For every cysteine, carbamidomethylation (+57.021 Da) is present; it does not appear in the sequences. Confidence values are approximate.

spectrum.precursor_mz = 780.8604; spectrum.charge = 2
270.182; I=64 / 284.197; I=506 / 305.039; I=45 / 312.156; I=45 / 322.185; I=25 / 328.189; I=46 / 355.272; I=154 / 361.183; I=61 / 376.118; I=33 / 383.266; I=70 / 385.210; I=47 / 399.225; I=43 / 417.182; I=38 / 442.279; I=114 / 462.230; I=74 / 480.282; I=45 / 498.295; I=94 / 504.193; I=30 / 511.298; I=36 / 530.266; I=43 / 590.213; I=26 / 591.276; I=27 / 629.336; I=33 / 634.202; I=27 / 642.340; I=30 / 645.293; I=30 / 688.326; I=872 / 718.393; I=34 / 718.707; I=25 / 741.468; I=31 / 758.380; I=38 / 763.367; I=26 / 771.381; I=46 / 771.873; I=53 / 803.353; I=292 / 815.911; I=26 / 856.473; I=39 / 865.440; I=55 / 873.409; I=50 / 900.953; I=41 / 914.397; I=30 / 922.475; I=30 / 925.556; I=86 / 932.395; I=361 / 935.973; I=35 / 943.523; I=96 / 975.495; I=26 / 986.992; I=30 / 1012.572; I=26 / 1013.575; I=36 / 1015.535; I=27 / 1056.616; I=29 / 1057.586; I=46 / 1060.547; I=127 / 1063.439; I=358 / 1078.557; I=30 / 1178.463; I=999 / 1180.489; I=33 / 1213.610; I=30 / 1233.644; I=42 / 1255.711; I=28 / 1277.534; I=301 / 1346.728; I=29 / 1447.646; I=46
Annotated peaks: y3 +GER at 361.183, y4 +T at 462.230, y5 +E at 591.276, y6 +P at 688.326, y7 +D at 803.353, y8 +E at 932.395, y9 +M at 1063.439, y10 +D at 1178.463, y11 +V at 1277.534, y13 +GL at 1447.646, b3 +LGL at 284.197, b4 +V at 383.266, b5 +D at 498.295, b6 +M at 629.336, b7 +E at 758.380, b8 +D at 873.409, y8-H2O at 914.397, b5-H2O at 480.282, a4 at 355.272, int GLV at 270.182, int LVD at 328.189, int DME at 376.118, int GLVD at 385.210
Best hit: LGLVDMEDPETGER, probability 0.99
PTMs: none | Explained intensity: 73% | Bond coverage: 10 of 13 | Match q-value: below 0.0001 | Protein match: VWFA domain-containing protein (MXAN_5665, Q1D0M0) | Protein's organism: Myxococcus xanthus | Observed mass: 1559.706 Da | Stretches of unproven order: G2-L3, G12-R14

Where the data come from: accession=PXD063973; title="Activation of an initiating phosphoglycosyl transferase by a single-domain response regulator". The biological material was derived from Myxococcus xanthus DK 1622. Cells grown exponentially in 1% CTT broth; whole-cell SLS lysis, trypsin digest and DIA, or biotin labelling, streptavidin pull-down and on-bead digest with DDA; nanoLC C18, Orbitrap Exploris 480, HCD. Sample details: strain: DK1622 background; material: cells. Cleavage enzyme: trypsin. Acquisition: HCD on Orbitrap Exploris 480.